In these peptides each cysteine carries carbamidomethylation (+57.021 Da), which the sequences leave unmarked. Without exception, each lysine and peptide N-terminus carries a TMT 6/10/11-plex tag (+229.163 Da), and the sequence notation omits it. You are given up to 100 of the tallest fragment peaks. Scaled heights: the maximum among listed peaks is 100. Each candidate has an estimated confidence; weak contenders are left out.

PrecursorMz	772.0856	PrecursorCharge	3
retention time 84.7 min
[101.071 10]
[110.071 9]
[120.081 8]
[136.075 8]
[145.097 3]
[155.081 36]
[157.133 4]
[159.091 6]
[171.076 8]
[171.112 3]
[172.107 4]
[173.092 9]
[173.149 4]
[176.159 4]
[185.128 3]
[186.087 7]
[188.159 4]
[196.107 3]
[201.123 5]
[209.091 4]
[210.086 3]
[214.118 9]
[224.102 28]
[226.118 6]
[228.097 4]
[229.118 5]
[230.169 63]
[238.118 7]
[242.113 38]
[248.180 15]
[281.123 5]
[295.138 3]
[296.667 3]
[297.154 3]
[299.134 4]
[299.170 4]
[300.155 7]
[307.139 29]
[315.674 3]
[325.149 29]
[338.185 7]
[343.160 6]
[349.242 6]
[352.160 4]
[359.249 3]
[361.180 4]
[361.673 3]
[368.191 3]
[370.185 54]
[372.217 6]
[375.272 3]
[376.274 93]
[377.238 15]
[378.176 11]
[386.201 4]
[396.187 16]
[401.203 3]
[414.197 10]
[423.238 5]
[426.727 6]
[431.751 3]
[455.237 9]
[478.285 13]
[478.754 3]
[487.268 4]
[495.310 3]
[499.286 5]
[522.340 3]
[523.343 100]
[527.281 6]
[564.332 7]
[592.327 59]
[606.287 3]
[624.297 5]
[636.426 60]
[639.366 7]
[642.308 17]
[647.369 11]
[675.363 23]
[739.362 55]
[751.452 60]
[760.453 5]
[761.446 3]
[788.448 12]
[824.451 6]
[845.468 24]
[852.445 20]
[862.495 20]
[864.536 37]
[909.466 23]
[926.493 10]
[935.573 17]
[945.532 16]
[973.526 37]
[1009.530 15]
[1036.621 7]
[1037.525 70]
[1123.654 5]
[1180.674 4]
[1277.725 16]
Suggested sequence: FTNM[Oxidation]LGQPGSTALDLFK
Certainty: secure
Monoisotopic mass: 2313.2444 Da
Precursor mass error: -4.1 ppm
Matched intensity: 72%
Bond coverage: 16 of 16
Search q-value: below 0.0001
From protein: Pre-mRNA-processing factor 40 homolog A (Prpf40a, Q9R1C7)
Location: 642-658
Organism: Mus musculus
Precursor neutral mass: 2313.235 Da
Order not fixed by the main ion series: none
Peak annotations: 101.071 = Imm-Q, 120.081 = Imm-F, 145.097 = int TA-CO, 155.081 = int PG, 157.133 = int AL-CO, 171.112 = int LG, 173.092 = int TA, 185.128 = int AL, 186.087 = int GQ, 201.123 = int LD-CO, 224.102 = int PGS-H2O, 226.118 = int QP, 229.118 = int LD, 230.169 = cleaved tag, 242.113 = int PGS, 299.170 = int LGQ, 300.155 = int ALD, 343.160 = int PGST, 349.242 = a1, 359.249 = y1-NH3, 376.274 = y1, 377.238 = b1, 401.203 = int TALD, 414.197 = int PGSTA, 478.285 = b2, 523.343 = y2, 527.281 = int PGSTAL, 564.332 = a3, 592.327 = b3, 636.426 = y3, 639.366 = y10++, 675.363 = b4-CH4SO, 739.362 = b4, 751.452 = y4, 788.448 = y13++, 824.451 = a5, 845.468 = b6-CH4SO, 852.445 = b5, 864.536 = y5, 909.466 = b6, 935.573 = y6, 973.526 = b7-CH4SO, 1009.530 = a7, 1036.621 = y7, 1037.525 = b7, 1123.654 = y8, 1180.674 = y9, 1277.725 = y10

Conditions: Sampled organism(s): Mus musculus. Sample details: material: CD4+ T cell blasts; extract: streptavidin affinity purification; mixed: p110δ-AviTag vs control pull-down, unstimulated vs TCR-stimulated. The enzyme used for digestion was trypsin. Run on Q Exactive Plus, fragmented with HCD.